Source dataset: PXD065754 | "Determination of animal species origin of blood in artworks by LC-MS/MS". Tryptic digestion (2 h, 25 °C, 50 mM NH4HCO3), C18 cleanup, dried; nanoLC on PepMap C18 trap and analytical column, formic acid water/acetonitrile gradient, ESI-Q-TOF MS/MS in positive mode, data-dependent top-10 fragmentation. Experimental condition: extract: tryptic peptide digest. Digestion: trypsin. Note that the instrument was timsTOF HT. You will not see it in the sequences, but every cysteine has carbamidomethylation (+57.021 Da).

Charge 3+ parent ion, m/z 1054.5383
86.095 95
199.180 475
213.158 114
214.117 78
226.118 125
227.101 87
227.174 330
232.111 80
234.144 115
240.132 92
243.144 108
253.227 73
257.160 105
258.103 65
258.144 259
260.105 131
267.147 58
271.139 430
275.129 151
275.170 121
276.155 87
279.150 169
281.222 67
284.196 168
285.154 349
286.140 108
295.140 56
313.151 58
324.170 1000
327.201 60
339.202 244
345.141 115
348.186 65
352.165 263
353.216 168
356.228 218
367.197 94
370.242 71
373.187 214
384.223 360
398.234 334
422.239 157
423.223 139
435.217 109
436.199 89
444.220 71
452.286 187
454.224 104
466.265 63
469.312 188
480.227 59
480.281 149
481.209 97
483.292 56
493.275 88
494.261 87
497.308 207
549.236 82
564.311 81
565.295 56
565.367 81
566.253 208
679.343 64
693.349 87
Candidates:
#1 LLGNVLVCVLAHHFGHDFNPQ(deam)VQ(deam)AAFQK: speculative
#2 LLGNVLVCVLAHHFGHDFNPQVQ(deam)AAFQK as its M+1 isotope: speculative
#3 LLGNVLVCVLAHHFGHDFN(deam)PQVQ(deam)AAFQK: speculative
Ion assignments for the leading candidate:
86.095  imm. L/I
199.180  a2
227.174  b2
257.160  y2-H2O
258.144  y2-NH3
271.139  internal GNV
275.170  y2
284.196  b3
285.154  internal LGN
327.201  internal NVL
370.242  a4
373.187  internal LVC
384.223  internal LGNV
398.234  b4
422.239  y3
469.312  a5
480.281  b5-NH3
493.275  y4
497.308  b5
564.311  y5
693.349  y6